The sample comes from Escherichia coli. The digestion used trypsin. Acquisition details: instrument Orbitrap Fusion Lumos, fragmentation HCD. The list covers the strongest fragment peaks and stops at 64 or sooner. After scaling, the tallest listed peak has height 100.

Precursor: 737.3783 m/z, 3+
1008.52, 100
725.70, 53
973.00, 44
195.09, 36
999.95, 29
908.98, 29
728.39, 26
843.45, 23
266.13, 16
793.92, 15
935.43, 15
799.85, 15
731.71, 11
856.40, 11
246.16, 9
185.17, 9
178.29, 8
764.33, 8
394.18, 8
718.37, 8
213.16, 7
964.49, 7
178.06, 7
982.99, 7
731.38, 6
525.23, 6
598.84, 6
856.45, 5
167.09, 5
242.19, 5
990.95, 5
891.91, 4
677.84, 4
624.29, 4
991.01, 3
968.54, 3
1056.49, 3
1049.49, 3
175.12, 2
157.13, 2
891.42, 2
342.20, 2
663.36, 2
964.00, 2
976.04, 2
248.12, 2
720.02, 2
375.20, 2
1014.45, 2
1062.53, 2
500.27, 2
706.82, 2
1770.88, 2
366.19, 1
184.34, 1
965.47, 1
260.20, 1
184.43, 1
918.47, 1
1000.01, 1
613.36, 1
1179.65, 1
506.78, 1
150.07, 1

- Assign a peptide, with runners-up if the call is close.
  GHAQMVNFEALRPLAAEEAR, 0.99

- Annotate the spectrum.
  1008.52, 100 y18++
725.70, 53 ?
973.00, 44 y17++
195.09, 36 b2
999.95, 29 ?
908.98, 29 y16++
728.39, 26 y13-NH3++
843.45, 23 y15++
266.13, 16 b3
793.92, 15 y14++
935.43, 15 ?
799.85, 15 ?
731.71, 11 prec-NH3+++
856.40, 11 ?
246.16, 9 y2
185.17, 9 ?
178.29, 8 ?
764.33, 8 ?
394.18, 8 b4
718.37, 8 y19+++
213.16, 7 ?
964.49, 7 y17-NH3++
178.06, 7 ?
982.99, 7 b18++
731.38, 6 prec-H2O+++
525.23, 6 b5
598.84, 6 y11++
856.45, 5 y8
167.09, 5 a2
242.19, 5 ?
990.95, 5 ?
891.91, 4 ?
677.84, 4 b12++
624.29, 4 b6
991.01, 3 ?
968.54, 3 ?
1056.49, 3 ?
1049.49, 3 ?
175.12, 2 y1
157.13, 2 ?
891.42, 2 ?
342.20, 2 ?
663.36, 2 y12++
964.00, 2 y17-H2O++
976.04, 2 ?
248.12, 2 b3-H2O
720.02, 2 ?
375.20, 2 y3
1014.45, 2 b9
1062.53, 2 ?
500.27, 2 ?
706.82, 2 ?
1770.88, 2 ?
366.19, 1 a4
184.34, 1 ?
965.47, 1 ?
260.20, 1 ?
184.43, 1 ?
918.47, 1 b17++
1000.01, 1 y18-NH3++
613.36, 1 ?
1179.65, 1 y11-NH3
506.78, 1 y9++
150.07, 1 ?